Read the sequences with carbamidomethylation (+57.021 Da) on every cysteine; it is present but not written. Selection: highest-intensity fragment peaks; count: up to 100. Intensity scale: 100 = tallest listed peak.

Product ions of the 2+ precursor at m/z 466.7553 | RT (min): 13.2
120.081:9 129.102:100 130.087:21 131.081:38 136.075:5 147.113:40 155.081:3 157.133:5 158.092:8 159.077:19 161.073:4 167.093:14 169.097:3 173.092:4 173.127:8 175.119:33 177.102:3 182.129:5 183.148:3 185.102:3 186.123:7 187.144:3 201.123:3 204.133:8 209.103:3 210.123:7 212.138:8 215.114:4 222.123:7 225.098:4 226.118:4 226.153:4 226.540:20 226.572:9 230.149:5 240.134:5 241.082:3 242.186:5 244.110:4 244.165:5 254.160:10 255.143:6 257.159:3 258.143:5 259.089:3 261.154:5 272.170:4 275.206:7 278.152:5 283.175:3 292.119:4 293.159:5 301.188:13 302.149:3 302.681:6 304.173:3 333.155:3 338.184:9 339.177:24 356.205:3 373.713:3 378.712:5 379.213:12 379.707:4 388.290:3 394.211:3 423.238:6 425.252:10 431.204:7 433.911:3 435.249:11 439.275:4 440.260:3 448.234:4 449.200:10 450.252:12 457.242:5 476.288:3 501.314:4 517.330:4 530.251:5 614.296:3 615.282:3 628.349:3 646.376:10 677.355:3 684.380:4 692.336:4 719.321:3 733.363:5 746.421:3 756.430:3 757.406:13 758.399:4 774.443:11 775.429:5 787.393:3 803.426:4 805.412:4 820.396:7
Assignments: y1-H2O = 129.102, y1-NH3 = 130.087, a2 = 131.081, y1 = 147.113, b2 = 159.077, y2 = 275.206, y6-H2O++ = 378.712, y6-NH3++ = 379.213, y3 = 388.290, y7++ = 423.238, y4 = 517.330, y5 = 646.376, y6-H2O = 756.430, y6-NH3 = 757.406, y6 = 774.443
Best candidate: SAQEELKK [99%]
Modifications: none
Theoretical neutral mass: 931.4975 Da
Precursor error: -1.5 ppm
Explained intensity: 37%
Taxon: Fervidobacterium pennivorans
Order not shown by the fragments: none

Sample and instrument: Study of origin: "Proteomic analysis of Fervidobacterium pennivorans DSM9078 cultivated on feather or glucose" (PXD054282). Source species: Fervidobacterium pennivorans DSM 9078. The sample: strain: DSM 9078; genome: CP003260. Enzyme used for proteolysis: trypsin. For these measurements the instrument was Orbitrap Exploris 480.